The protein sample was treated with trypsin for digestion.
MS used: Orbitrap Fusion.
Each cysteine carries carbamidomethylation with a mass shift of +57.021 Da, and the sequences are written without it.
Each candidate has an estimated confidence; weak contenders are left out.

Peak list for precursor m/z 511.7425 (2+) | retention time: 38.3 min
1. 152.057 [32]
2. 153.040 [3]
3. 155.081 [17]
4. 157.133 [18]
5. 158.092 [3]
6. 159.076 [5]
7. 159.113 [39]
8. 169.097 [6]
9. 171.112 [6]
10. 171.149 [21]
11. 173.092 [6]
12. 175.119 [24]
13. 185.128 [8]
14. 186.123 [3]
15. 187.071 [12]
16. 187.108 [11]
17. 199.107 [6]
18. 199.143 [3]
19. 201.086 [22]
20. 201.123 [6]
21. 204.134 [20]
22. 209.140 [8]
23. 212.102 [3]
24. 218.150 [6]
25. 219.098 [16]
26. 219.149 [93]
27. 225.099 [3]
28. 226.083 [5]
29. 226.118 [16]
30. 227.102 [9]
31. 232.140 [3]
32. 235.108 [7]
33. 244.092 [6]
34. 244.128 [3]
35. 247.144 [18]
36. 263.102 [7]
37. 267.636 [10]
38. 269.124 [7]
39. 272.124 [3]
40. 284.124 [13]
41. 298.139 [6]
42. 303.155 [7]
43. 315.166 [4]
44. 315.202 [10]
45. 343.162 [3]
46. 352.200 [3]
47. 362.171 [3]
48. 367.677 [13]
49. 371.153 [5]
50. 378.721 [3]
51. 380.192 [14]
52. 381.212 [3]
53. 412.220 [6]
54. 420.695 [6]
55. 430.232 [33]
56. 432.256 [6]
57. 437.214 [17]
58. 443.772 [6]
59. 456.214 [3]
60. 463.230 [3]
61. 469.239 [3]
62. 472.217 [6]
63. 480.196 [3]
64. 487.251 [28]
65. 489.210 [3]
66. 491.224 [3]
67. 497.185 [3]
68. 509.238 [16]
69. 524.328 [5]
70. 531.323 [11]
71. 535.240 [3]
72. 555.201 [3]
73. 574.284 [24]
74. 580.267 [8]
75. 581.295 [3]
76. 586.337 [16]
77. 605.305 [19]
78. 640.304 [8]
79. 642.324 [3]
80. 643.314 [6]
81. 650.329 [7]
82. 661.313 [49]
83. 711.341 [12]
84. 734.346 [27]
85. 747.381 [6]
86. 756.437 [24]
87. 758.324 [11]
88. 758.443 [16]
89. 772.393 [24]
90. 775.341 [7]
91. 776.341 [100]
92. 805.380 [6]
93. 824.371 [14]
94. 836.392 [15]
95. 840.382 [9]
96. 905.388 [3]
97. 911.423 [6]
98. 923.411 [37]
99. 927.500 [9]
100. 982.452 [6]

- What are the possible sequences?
  VFDSSGPEGK 99%

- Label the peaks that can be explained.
  776.341 (y8); 219.149 (a2); 661.313 (y7); 923.411 (y9); 430.232 (y4); 487.251 (y5); 574.284 (y6); 204.134 (y2); 247.144 (b2); 284.124 (GPE internal); 758.324 (y8-H2O); 187.108 (y2-NH3); 412.220 (y4-H2O); 315.166 (y3-H2O); 186.123 (y2-H2O); 362.171 (b3); 469.239 (y5-H2O); 244.128 (y5(2+))